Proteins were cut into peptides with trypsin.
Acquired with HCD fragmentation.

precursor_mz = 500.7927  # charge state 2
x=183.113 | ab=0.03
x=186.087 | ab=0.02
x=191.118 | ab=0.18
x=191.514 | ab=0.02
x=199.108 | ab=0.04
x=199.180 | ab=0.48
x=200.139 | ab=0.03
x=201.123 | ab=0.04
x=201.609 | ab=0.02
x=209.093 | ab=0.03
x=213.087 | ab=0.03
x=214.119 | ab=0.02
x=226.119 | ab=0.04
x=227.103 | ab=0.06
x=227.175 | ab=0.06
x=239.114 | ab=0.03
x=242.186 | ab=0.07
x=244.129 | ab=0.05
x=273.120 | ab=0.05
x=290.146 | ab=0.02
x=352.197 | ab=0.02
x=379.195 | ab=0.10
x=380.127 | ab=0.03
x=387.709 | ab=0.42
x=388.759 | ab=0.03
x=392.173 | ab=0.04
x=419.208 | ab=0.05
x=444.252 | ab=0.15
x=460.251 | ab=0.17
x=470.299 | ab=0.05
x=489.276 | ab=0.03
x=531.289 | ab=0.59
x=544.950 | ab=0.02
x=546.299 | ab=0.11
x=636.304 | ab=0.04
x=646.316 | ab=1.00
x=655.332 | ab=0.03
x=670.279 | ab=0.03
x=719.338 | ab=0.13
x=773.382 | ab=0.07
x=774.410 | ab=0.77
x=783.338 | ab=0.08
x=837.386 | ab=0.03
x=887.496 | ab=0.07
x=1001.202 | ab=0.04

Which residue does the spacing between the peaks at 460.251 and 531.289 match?
Gap: 71.038 | Match: alanine (A) | Residue mass: 71.037

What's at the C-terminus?
R, arginine.

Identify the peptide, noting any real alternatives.
LLKDAGIDR (almost certain)

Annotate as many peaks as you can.
y2 +DR	290.146
y4 +GI	460.251
y5 +A	531.289
y6 +D	646.316
y7 +K	774.410
y7(2+)	387.709
y8 +L	887.496
y8(2+)	444.252
b2 +LL	227.175
b4 +KD	470.299
y2-NH3	273.120
y7-NH3(2+)	379.195
a2	199.180
int. LK	242.186
int. KD	244.129

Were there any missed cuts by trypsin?
1 (after K3).